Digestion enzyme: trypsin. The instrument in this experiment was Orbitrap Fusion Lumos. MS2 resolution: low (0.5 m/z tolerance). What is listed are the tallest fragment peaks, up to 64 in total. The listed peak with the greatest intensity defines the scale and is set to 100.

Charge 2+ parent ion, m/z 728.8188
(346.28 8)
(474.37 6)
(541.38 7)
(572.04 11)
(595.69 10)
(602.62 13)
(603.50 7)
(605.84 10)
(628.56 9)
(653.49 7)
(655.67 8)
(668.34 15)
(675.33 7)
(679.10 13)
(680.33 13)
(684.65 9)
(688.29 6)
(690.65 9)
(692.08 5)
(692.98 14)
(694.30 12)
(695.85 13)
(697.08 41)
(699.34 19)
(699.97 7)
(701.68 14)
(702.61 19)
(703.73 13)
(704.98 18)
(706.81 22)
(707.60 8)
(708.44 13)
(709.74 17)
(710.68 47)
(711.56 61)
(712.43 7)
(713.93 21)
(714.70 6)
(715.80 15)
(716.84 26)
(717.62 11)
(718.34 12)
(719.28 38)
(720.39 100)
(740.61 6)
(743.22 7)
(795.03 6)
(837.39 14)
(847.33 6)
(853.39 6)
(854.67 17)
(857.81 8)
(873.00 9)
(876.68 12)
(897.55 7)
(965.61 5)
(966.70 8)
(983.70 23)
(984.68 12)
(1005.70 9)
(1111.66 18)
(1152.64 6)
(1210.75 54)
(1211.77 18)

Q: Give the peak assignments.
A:
668.34 → y6
854.67 → y8
983.70 → y9
1111.66 → y10
1210.75 → y11
346.28 → b3
474.37 → b4
718.34 → b6
1005.70 → b9
1152.64 → b10
965.61 → y9-H2O
984.68 → y9 M+1
1211.77 → y11 M+1

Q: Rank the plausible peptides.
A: VM(+15.99)VQEDATDM(+15.99)ASK
Confidence: near certain

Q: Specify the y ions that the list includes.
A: y6, y8, y9, y10 and y11.

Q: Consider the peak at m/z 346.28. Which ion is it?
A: Peak m/z 346.28 -> b3: the first 3 residues (VMV), charge 1+.

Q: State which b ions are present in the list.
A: b3, b4, b6, b9 and b10.